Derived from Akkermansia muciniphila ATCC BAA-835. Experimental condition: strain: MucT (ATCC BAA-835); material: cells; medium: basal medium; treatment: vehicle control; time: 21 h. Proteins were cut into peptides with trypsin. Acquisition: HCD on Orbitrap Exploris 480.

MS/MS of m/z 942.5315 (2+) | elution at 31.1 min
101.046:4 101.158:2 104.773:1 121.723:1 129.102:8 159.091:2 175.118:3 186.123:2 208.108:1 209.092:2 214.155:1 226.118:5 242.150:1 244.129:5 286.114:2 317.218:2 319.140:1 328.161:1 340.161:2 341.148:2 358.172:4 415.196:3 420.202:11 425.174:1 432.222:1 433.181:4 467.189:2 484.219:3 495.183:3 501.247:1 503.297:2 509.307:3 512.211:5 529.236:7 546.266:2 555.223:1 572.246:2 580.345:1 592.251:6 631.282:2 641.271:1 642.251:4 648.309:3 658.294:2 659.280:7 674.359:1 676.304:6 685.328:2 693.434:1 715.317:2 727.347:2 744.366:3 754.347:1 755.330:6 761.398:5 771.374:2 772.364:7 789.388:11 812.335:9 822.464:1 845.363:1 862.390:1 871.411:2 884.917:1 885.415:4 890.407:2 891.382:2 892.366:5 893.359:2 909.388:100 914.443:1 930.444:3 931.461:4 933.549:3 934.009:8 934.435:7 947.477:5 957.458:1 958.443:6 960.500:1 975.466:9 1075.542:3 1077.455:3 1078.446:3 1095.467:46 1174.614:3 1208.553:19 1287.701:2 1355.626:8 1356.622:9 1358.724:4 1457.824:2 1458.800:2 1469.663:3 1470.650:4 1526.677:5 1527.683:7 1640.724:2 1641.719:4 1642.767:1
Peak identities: precursor-NH3(2+) at 934.009 | y1-H2O at 129.102 | y12 at 1358.724 | y10 at 1174.614 | y9 at 1075.542 | b5-NH3 at 509.307 | y11 at 1287.701 | y4 at 503.297 | y13 at 1457.824 | imm. W at 159.091 | y3 at 317.218 | b6-NH3 at 580.345 | b2 at 242.150 | a2 at 214.155 | b7-NH3 at 693.434 | y8 at 960.500
Assignment: QLGKVALVDETQVWAVK (confidence 90%)
PTMs: none
Theoretical neutral mass: 1883.0516 Da
Mass error: -1.7 ppm
Share of listed intensity explained: 9%
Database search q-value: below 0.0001
Protein: Large ribosomal subunit protein bL35 (rpmI, B2ULJ0)
Residues: 47-63
Residues the ladder does not order: Q1-L2, G3-K4, E10-V13, A15-K17
Probable co-eluting peptide: DKNGNFIWPGYGDNMR (2+, m/z 942.43): y1 at 175.118 | b2 at 244.129 | b3 at 358.172 | b4 at 415.196 | y3 at 420.202 | b5 at 529.236 | y5 at 592.251 | b6 at 676.304 | b7 at 789.388 | y7 at 812.335 | y8 at 909.388 | b8 at 975.466 | y9 at 1095.467 | y10 at 1208.553 | y11 at 1355.626 | y12 at 1469.663 | y13 at 1526.677 | y14 at 1640.724